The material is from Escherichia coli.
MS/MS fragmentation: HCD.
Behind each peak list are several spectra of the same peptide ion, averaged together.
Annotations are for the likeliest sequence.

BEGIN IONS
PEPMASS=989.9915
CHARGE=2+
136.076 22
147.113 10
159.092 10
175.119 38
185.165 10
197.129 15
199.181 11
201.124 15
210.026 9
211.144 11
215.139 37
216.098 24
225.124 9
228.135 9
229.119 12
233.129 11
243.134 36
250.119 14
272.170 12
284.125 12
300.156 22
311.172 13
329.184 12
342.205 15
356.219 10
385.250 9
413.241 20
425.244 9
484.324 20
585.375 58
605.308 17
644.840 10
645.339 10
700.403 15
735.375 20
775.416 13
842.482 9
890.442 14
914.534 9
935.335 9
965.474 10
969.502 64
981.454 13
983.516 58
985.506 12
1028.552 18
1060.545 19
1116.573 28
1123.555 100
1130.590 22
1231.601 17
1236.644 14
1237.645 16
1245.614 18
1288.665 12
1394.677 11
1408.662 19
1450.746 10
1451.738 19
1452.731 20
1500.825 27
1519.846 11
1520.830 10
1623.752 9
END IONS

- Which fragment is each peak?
  Y immonium (136.08), y1 (175.12), a2 (215.14), b2-H2O (225.12), b2 (243.13), b3 (356.22), y4 (484.32), y5 (585.38), y6 (700.40), y9 (969.50), y10 (1116.57), y11 (1231.60), y12 (1394.68), y14 (1623.75)

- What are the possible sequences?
  ELLS[Methyl]QYDFPGDDTPIVR
Certainty: secure

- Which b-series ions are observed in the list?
  b2 and b3.